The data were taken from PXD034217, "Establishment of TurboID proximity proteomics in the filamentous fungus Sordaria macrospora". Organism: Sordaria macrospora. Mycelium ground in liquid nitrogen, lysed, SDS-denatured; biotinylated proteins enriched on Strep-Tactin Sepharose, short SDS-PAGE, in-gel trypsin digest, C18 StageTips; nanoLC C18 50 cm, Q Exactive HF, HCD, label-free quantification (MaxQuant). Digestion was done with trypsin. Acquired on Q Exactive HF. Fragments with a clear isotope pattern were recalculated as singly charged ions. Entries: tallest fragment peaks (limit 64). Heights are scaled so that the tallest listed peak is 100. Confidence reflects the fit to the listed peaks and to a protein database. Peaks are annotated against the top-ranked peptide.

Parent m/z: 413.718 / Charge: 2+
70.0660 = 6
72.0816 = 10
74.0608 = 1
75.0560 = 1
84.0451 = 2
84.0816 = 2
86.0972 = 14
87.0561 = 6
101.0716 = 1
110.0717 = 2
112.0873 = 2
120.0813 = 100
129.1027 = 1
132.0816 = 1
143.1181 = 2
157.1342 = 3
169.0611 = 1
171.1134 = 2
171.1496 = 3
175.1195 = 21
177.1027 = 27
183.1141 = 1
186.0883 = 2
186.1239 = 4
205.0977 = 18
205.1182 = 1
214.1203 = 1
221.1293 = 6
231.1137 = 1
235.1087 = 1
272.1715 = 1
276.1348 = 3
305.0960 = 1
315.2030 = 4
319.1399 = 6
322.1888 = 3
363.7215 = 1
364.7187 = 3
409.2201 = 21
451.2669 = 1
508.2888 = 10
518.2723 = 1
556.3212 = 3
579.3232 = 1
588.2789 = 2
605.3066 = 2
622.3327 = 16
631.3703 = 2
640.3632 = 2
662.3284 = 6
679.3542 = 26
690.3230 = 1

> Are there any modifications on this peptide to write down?
No.

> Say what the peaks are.
175.1195	y1
322.1888	y2
409.2201	y3
508.2888	y4
622.3327	y5
679.3542	y6
205.0977	b2
319.1399	b3
605.3066	y5-NH3
662.3284	y6-NH3
177.1027	a2
186.1239	int. NV-CO
214.1203	int. NV
235.1087	int. SF
72.0816	imm V
87.0561	imm N
112.0873	imm R-NH3
120.0813	imm F

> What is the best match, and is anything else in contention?
1) FGNVSFR, probability 90%

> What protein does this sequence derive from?
Serine/threonine-protein phosphatase 2A activator (SMACR_03446, A0A8S8ZVF7), residues 189 to 195.